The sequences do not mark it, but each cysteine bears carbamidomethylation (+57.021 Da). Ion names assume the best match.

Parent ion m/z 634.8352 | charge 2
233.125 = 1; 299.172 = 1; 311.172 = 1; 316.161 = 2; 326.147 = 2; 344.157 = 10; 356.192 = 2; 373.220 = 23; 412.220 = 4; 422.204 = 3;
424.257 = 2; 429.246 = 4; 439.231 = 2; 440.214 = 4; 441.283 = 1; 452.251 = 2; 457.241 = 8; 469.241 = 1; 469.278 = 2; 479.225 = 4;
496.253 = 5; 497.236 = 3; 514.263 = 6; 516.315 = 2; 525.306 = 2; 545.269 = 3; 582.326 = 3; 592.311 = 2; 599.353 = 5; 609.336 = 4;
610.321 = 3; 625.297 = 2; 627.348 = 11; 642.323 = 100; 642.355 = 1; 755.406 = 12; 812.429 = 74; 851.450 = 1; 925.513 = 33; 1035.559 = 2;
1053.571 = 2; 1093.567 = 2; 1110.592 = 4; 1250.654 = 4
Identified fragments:
| m/z | ion |
|---|---|
| 373.220 | y3 |
| 545.269 | y5 |
| 642.323 | y6 |
| 755.406 | y7 |
| 812.429 | y8 |
| 925.513 | y9 |
| 1053.571 | y10 |
| 1110.592 | y11 |
| 344.157 | b4 |
| 457.241 | b5 |
| 514.263 | b6 |
| 627.348 | b7 |
| 356.192 | y3-NH3 |
| 625.297 | y6-NH3 |
| 1035.559 | y10-H2O |
| 1093.567 | y11-NH3 |
| 326.147 | b4-H2O |
| 439.231 | b5-H2O |
| 440.214 | b5-NH3 |
| 496.253 | b6-H2O |
| 497.236 | b6-NH3 |
| 609.336 | b7-H2O |
| 610.321 | b7-NH3 |
| 316.161 | a4 |
| 429.246 | a5 |
| 599.353 | a7 |
| 299.172 | int(GQL) |
First choice: SAGQLGLPGDPTR 0.99
PTMs: none
Elemental formula: C53H89N17O19
Intensity explained: 90%
Protein: Virion protein (A0A6M4B745)
Measured neutral mass: 1267.656 Da

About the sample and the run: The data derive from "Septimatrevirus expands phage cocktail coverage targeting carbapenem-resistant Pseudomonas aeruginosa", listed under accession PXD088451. The digestion used trypsin. Mass spectrometer used: timsTOF HT.